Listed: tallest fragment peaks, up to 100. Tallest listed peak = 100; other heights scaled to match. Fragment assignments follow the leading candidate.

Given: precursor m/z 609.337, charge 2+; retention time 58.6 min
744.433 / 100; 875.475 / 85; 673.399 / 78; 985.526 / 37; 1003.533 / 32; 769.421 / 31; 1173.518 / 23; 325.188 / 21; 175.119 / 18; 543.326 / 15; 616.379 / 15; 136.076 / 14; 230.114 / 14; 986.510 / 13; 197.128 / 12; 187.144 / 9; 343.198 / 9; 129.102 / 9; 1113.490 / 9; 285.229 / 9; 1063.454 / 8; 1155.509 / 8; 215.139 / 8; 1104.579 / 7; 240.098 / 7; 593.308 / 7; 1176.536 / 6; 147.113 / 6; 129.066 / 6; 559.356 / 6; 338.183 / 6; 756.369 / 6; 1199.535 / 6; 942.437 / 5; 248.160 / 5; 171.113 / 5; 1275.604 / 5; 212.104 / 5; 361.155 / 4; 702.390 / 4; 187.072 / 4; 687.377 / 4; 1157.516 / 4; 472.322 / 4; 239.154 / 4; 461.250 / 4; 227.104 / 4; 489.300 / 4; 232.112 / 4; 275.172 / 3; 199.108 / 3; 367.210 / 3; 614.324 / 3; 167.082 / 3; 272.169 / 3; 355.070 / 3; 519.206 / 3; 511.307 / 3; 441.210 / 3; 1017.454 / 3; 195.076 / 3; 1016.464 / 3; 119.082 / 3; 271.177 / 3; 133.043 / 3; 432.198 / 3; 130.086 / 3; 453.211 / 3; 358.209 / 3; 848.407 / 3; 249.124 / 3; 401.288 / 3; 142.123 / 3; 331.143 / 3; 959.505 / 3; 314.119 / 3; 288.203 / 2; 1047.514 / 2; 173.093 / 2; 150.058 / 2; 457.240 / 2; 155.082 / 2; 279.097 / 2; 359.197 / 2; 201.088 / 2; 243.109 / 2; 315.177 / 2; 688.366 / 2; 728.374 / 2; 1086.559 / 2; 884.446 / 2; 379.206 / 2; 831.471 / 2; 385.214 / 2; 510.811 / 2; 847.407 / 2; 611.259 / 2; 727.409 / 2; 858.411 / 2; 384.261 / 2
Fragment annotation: 175.119 y1 +R, 288.203 y2 +I, 401.288 y3 +L, 472.322 y4 +A, 559.356 y5 +S, 616.379 y6 +G, 673.399 y7 +G, 744.433 y8 +A, 875.475 y9 +M, 1003.533 y10 +Q, 1104.579 y11 +T, 215.139 b2 +IT, 343.198 b3 +Q, 271.177 y2-NH3, 384.261 y3-NH3, 727.409 y8-NH3, 985.526 y10-H2O, 986.510 y10-NH3, 1086.559 y11-H2O, 197.128 b2-H2O, 325.188 b3-H2O, 187.144 a2, 129.066 internal AG, 212.104 internal TQ-H2O, 230.114 internal TQ, 331.143 internal QMA, 361.155 internal TQM
Matches:
1. ITQMAGGSALIR | 0.99
Chemical formula: C51H92N16O16S; Theoretical neutral mass: 1216.6598 Da; Matched intensity: 60%; Bond coverage: 11 of 11; Stretches of unproven order: none

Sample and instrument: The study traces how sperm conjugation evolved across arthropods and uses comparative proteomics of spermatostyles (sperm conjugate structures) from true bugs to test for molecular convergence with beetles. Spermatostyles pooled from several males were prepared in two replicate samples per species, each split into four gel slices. Spermatostyles microdissected from seminal vesicles, sperm removed, solubilised in Laemmli buffer, separated by SDS-PAGE into 4 slices, in-gel trypsin digestion; nanoLC C18 90 min gradient on Orbitrap Fusion Lumos, data-dependent top-20 CID MS/MS. Sample conditions: organism: Cuerna striata; material: spermatostyles (pooled from several males); extract: SDS-PAGE gel slice, in-gel tryptic digest; fraction: gel slice 2. The protease here was trypsin. Instrument | Orbitrap Fusion Lumos.